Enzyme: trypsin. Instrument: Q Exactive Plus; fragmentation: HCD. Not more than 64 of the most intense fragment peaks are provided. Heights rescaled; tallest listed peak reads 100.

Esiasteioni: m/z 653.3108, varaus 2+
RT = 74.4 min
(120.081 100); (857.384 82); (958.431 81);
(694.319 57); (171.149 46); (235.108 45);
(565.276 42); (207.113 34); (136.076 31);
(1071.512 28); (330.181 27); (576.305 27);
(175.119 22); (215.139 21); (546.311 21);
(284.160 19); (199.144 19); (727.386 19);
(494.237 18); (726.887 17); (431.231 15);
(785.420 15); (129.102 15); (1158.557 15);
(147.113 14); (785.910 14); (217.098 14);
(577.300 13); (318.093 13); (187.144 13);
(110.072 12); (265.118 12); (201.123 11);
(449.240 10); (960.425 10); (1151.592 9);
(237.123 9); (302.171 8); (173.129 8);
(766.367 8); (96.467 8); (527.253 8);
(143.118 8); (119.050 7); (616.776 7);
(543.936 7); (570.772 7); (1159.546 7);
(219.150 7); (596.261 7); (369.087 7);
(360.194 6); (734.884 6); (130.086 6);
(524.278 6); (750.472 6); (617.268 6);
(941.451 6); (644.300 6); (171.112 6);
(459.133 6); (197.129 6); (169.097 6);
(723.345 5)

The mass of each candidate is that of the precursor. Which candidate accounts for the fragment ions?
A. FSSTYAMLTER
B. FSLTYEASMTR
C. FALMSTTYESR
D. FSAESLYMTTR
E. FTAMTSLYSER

FSLTYEASMTR (B). Matched b and y ions by option: 4 for A, 10 for B, 2 for C, 4 for D and 2 for E.

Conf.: high
Peak labels:
120.08  immonium F
136.08  immonium Y
173.13  int(SL-CO)
175.12  y1
187.14  int(LT-CO)
197.13  int(LT-H2O)
201.12  int(SL)
207.11  a2
215.14  int(LT)
217.10  b2-H2O
235.11  b2
237.12  int(TY-CO)
265.12  int(TY)
284.16  int(SLT-H2O)
302.17  int(SLT)
330.18  b3-H2O
431.23  b4-H2O
449.24  b4
494.24  y4
527.25  y9-H2O(2+)
565.28  y5
570.77  y10-H2O(2+)
644.30  prec-H2O(2+)
694.32  y6
857.38  y7
958.43  y8
1071.51  y9
1158.56  y10